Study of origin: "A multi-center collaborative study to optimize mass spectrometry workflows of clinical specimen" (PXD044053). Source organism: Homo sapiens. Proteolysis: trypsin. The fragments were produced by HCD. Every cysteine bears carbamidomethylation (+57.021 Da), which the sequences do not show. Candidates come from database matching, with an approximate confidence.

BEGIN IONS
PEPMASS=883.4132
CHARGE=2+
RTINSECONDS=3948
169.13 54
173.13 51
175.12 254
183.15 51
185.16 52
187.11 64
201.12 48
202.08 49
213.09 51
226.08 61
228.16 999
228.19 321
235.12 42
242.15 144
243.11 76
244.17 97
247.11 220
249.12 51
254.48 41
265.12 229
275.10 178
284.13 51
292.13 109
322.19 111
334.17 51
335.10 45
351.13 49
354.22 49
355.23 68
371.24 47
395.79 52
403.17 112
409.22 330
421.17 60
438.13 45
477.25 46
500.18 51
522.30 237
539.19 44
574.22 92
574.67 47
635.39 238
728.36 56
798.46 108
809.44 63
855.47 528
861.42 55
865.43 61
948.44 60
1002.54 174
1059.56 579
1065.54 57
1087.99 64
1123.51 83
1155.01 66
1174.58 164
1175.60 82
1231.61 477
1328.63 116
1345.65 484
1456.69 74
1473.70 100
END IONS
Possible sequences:
* EYQNGDGFGYLLSFR: 99%
Formula: C81H112N20O25
Calculated mass: 1764.8107 Da
Matched intensity: 58%
Cleavages seen: 13 of 14
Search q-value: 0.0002
Organism: Homo sapiens
Precursor neutral mass: 1764.812 Da
Annotated peaks: 175.12 [y(1)] | 322.19 [y(2)] | 409.22 [y(3)] | 522.30 [y(4)] | 635.39 [y(5)] | 798.46 [y(6)] | 855.47 [y(7)] | 1002.54 [y(8)] | 1059.56 [y(9)] | 1174.58 [y(10)] | 1231.61 [y(11)] | 1345.65 [y(12)] | 1473.70 [y(13)] | 421.17 [b(3)] | 1328.63 [y(12)-NH3] | 1456.69 [y(13)-NH3] | 728.36 [y(13)-H2O^2+] | 275.10 [b(2)-H2O] | 403.17 [b(3)-H2O] | 265.12 [a(2)] | 173.13 [int(LS-CO)] | 201.12 [int(LS)] | 243.11 [int(QN)] | 292.13 [int(YQ)] | 334.17 [int(GYL)]